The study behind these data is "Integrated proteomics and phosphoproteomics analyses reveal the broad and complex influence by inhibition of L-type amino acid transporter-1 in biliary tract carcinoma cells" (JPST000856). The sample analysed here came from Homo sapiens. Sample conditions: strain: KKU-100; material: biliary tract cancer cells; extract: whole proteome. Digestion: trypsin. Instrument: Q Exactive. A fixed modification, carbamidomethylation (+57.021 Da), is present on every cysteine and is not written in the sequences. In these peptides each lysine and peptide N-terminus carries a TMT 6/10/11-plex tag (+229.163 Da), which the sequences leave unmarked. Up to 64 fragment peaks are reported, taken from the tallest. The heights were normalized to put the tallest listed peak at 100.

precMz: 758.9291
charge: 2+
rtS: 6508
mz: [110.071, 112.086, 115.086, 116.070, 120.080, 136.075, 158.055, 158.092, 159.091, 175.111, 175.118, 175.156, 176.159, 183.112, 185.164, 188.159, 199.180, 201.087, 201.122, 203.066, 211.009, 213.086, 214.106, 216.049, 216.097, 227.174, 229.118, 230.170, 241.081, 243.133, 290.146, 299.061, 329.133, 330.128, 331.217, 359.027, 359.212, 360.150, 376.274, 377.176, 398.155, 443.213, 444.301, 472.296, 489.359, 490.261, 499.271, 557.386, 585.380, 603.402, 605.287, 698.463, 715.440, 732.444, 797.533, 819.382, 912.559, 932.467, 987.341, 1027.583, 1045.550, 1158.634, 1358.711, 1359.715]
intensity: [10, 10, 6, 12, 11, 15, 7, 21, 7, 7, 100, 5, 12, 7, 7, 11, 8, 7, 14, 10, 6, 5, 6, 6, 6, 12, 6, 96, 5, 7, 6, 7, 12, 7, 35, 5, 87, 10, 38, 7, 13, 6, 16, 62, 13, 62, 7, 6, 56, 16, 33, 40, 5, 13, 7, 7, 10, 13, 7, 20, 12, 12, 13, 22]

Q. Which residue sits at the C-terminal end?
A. Arginine [R].

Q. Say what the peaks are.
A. {"175.118": "y1+", "290.146": "y2+", "377.176": "y3+", "490.261": "y4+", "605.287": "y5+", "819.382": "y7+", "932.467": "y8+", "1045.550": "y9+", "1158.634": "y10+", "359.212": "b1+", "472.296": "b2+", "585.380": "b3+", "698.463": "b4+", "797.533": "b5+", "912.559": "b6+", "1027.583": "b7+", "158.092": "y1-NH3+", "360.150": "y3-NH3+", "331.217": "a1+", "444.301": "a2+", "557.386": "a3+", "183.112": "int(LS-H2O)", "199.180": "int(II-CO)", "201.122": "int(LS)", "203.066": "int(SD)", "227.174": "int(II)", "229.118": "int(DL)", "330.128": "int(VDD)", "443.213": "int(LVDD)", "112.086": "imm. R-NH3", "230.170": "whole tag"}

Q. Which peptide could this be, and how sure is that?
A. EIILVDDLSDR
Est. probability: 90%

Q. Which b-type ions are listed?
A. b1, b2, b3, b4, b5, b6 and b7.

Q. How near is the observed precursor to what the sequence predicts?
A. Computed m/z 758.9246, giving +5.9 ppm error.

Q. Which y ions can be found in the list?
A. y1, y2, y3, y4, y5, y7, y8, y9 and y10.

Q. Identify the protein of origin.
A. Polypeptide N-acetylgalactosaminyltransferase 4 (GALNT4, Q8N4A0), residues 169 to 179.